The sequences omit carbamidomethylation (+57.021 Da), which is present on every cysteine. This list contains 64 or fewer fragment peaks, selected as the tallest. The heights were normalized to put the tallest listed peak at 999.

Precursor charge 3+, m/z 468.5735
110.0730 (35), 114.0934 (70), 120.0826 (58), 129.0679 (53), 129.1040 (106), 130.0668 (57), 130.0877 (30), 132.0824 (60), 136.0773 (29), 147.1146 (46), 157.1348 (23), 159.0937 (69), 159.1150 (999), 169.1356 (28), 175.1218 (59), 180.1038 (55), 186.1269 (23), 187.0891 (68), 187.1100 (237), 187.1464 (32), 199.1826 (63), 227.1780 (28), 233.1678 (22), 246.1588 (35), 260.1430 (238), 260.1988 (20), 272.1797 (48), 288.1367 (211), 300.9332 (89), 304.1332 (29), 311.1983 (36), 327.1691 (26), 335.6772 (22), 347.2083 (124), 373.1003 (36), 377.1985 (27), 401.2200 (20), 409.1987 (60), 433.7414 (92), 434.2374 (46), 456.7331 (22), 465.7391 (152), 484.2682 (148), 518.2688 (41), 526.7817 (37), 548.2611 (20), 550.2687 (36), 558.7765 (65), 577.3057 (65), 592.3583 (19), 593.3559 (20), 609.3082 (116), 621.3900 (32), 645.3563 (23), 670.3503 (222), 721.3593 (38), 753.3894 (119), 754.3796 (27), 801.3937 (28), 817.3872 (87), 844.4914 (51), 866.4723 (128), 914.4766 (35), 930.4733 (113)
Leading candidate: SVTWLM(ox)WHTAR [firm]
Chemical formula: C64H94N18O16S
Calculated monoisotopic mass: 1402.6816 Da
Explained intensity: 71%
Bonds covered: 9 of 10
Neutral mass: 1402.699 Da
Order taken from the database: S1-V2
Matched peaks:
m/z 110.0730: Imm-H
m/z 159.0937: Imm-W
m/z 159.1150: a2
m/z 175.1218: y1
m/z 187.1100: b2
m/z 246.1588: y2
m/z 260.1430: int(TW-CO)
m/z 288.1367: int(TW)
m/z 327.1691: y5-NH3^2
m/z 335.6772: y5^2
m/z 347.2083: y3
m/z 377.1985: y6-CH4SO^2
m/z 401.2200: int(TWL)
m/z 409.1987: y6^2
m/z 433.7414: y7-CH4SO^2
m/z 456.7331: y7-H2O^2
m/z 465.7391: y7^2
m/z 484.2682: y4
m/z 526.7817: y8-CH4SO^2
m/z 548.2611: int(TWLM(ox))
m/z 550.2687: y8-NH3^2
m/z 558.7765: y8^2
m/z 577.3057: y9-CH4SO^2
m/z 609.3082: y9^2
m/z 670.3503: y5
m/z 753.3894: y6-CH4SO
m/z 817.3872: y6
m/z 866.4723: y7-CH4SO
m/z 930.4733: y7

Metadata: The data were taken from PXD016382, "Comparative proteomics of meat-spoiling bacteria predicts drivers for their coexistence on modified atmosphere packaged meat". Conditions of this sample: material: bacterial cells; medium: meat simulation medium; time: exponential growth phase. Digest: trypsin. Instrument = Q Exactive HF-X; fragmentation = HCD.